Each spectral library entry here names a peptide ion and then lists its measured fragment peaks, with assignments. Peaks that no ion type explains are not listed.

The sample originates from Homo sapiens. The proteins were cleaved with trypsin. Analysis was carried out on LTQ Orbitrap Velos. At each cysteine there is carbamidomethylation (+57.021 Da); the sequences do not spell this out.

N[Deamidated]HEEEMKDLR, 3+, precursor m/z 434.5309
102.055	23	imm E
104.053	28	imm M
110.072	38	imm H
158.092	11	y1-NH3
175.119	47	y1
225.097	12	a2
235.082	8	b2-H2O
236.066	11	b2-NH3
253.093	46	b2
257.654	3	y4-NH3^2
267.108	7	HE internal
271.176	9	y2-NH3
288.203	100	y2
364.124	12	b3-H2O
375.168	3	MKD internal
382.135	18	b3
386.203	3	y3-NH3
403.229	32	y3
493.164	6	b4-H2O
511.174	14	b4
531.323	15	y4
622.208	3	b5-H2O
640.220	9	b5
662.362	8	y5
Confidence: 0.99

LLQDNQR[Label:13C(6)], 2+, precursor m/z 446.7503
84.045	2	imm Q-NH3
86.097	100	imm L/I
164.113	2	y1-NH3
181.139	5	y1
199.180	29	a2
227.175	4	b2
244.093	2	QD internal
406.210	1	y3-NH3
423.240	4	y3
520.258	2	y4-H2O
648.318	4	y5-H2O
649.304	2	y5-NH3
666.325	23	y5
779.410	4	y6
Confidence: 0.95

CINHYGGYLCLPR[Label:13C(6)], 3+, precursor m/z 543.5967
133.043	18	a1
136.076	86	imm Y
164.112	8	y1-NH3
181.139	28	y1
224.114	8	NH-CO internal
246.127	58	a2
252.108	19	NH internal
261.165	52	y2-NH3
273.134	4	HY-CO internal
274.121	18	b2
278.112	5	YGG internal
278.191	36	y2
301.129	7	HY internal
370.153	5	b3-H2O
374.250	6	y3-NH3
388.164	10	b3
391.276	26	y3
415.169	10	NHY internal
497.228	17	a4
508.199	10	b4-NH3
525.223	16	b4
534.281	5	y4-NH3
551.306	100	y4
660.291	7	a5
664.388	32	y5
688.290	8	b5
745.308	5	b6
774.336	7	a7
785.304	11	b7-NH3
802.332	23	b7
884.473	2	y7
937.397	10	a8
941.492	22	y8
965.396	12	b8
1104.554	11	y9
Confidence: 0.99

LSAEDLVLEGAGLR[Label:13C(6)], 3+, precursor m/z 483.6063
101.072	3	GA-CO internal
102.055	26	imm E
129.066	3	GA internal
131.082	5	SA-CO internal
141.066	3	SA-H2O internal
143.118	12	GL-CO internal
159.076	12	SA internal
164.113	16	y1-NH3
171.113	5	GL internal
173.129	3	a2
181.139	31	y1
183.113	11	b2-H2O
185.165	4	LV-CO internal
186.088	4	GAG internal
201.086	8	AE internal
201.124	6	b2
213.159	5	LV internal
215.140	13	LE-CO internal
229.119	5	DL internal
243.134	11	LE internal
245.077	12	ED internal
254.150	5	b3-H2O
288.118	5	SAE internal
316.113	21	AED internal
328.186	6	DLV internal
334.218	14	y3-NH3
351.245	30	y3
401.203	5	b4
403.147	14	SAED internal
405.257	4	y4-NH3
422.282	11	y4
462.276	11	y5-NH3
479.303	100	y5
488.234	5	a5
498.220	15	b5-H2O
516.229	21	b5
590.333	19	y6-H2O
608.344	69	y6
629.312	5	b6
721.428	54	y7
728.386	3	b7
820.502	5	y8
Confidence: 0.99